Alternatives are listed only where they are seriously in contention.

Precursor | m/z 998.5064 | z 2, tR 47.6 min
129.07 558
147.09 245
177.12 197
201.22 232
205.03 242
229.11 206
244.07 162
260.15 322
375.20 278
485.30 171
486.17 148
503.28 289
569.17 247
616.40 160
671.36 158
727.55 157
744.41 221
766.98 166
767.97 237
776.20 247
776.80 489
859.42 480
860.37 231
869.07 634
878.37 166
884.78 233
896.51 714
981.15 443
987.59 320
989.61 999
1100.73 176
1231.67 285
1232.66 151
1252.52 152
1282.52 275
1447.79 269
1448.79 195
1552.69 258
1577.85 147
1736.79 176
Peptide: GFSQESEMLKDQIKDLK
Posterior probability: 0.99
Alternatives: none found
Calculated monoisotopic mass: 1994.9983 Da
Explained intensity: 69%
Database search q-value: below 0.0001
Organism: Xenopus laevis
Precursor neutral mass: 1994.998 Da
Peak assignments: 989.61 p-H2O++ | 896.51 y15++ | 869.07 b15++ | 129.07 y1-H2O+ | 859.42 y7+ | 260.15 y2+ | 987.59 y8+ | 503.28 y4+ | 1231.67 y10+ | 375.20 y3+ | 1447.79 y12+ | 569.17 b10++ | 147.09 y1+ | 205.03 b2+ | 860.37 y7+ 13C | 744.41 y6+ | 177.12 a2+ | 1448.79 y12+ 13C | 1736.79 b15+ | 1100.73 y9+ | 485.30 y4-H2O+ or y8-H2O++ | 878.37 b8-H2O+ | 616.40 y5+ | 1252.52 b11+ | 1232.66 y10+ 13C

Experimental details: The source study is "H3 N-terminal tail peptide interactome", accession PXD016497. Origin (species): Xenopus laevis. Sample conditions: material: egg extract; extract: biotinylated H3.3 N-terminal tail peptide pull-down, streptavidin beads. Peptides were produced with trypsin as the protease. Instrument used: Orbitrap Fusion. Fragmentation used: HCD. The fragment scans are low resolution (about ±0.5 m/z).